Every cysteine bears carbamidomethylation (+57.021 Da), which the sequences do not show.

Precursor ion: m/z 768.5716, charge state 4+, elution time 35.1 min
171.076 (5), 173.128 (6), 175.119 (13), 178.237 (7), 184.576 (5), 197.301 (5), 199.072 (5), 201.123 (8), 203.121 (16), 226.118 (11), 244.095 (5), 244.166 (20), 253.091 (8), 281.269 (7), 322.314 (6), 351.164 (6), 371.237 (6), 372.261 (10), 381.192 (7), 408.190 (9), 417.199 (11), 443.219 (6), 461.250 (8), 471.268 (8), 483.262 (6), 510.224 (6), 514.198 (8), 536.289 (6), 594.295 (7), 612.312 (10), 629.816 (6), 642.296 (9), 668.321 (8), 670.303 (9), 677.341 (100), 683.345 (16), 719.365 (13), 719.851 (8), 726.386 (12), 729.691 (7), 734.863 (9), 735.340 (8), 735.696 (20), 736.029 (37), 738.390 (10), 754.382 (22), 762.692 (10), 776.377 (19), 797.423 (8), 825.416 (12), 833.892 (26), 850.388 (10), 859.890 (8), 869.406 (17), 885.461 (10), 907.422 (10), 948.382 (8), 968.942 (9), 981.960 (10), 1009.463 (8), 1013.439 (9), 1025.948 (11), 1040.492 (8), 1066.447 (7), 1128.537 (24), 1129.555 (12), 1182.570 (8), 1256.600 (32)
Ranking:
1. RGPAETAAADS(ph)EADT(ph)DPEEERIEAGPAR (confidence 0.90)
Formula: C117H189N37O56P2 | Matched intensity: 41% | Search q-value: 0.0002 | From protein: F-box only protein 31 (Fbxo31, Q3TQF0) | Location: 23-50 | Organism: Mus musculus
Fragment annotation:
ion	m/z
y1	175.119
y5	471.268
y11	1256.600
y12^2+	677.341
y13^2+	734.863
b6	612.312
b7	683.345
b8	754.382
b9	825.416
y14-H3PO4^2+	776.377
y15-H3PO4^2+	833.892
y16-H3PO4^2+	869.406
b6-H2O	594.295
b11-H3PO4	1009.463
a8	726.386
a9	797.423
internal GPA	226.118

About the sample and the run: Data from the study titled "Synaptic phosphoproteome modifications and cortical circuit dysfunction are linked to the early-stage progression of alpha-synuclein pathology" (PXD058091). organism=Mus musculus. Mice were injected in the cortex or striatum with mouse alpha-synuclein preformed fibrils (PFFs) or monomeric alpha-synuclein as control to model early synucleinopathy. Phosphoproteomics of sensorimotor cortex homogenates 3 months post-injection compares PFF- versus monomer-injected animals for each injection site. Sample conditions: strain: C57; material: sensorimotor cortex homogenate; treatment: alpha-synuclein preformed fibrils; time: 3 months post-injection; extract: phosphopeptide enrichment (PolyMAC). Proteolysis: trypsin. Instrument used: Orbitrap Fusion Lumos. Fragmentation used: HCD.